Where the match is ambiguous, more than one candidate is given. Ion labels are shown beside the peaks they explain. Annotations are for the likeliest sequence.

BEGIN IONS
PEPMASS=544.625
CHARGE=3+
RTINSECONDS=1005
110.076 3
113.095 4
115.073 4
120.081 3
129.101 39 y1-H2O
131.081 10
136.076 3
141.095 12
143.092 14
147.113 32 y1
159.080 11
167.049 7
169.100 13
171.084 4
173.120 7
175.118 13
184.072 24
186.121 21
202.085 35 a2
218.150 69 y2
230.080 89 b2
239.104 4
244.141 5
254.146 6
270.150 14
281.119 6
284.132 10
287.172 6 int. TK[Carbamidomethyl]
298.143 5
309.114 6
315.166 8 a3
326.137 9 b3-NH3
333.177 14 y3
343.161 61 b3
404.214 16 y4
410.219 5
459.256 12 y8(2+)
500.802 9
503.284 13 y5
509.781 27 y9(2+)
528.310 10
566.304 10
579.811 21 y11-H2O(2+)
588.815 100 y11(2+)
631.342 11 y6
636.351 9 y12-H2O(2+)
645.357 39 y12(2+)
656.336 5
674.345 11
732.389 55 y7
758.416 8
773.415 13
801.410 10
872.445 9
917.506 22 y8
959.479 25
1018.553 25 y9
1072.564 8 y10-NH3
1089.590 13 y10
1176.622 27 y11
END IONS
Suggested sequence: NDLISATK[Carbamidomethyl]TQVADAK
P(correct): 0.90
Monoisotopic mass: 1630.8526 Da
Share of listed intensity explained: 70%
Bond coverage: 13 of 14
Source protein: Inter-alpha-trypsin inhibitor heavy chain H2 (ITIH2, P19823)
Position in protein: 360-374
Organism: Homo sapiens
Neutral mass: 1630.853 Da
Order taken from the database: N1-D2

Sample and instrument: Species sampled: Homo sapiens. The study tests whether human amniotic fluid glycoproteins bind the macrophage galactose-type C-type lectin (MGL, CLEC10A), a possible immunoregulatory route during pregnancy. Amniotic fluid proteins were isolated by MGL pull-down and by the GalNAc-binding lectins WFL and VVL, and identified by LC-MS/MS. MGL-isolated proteins were also separated by gel into fractions. Proteolytic enzyme: trypsin. What were the spectra measured on? Orbitrap Exploris 480.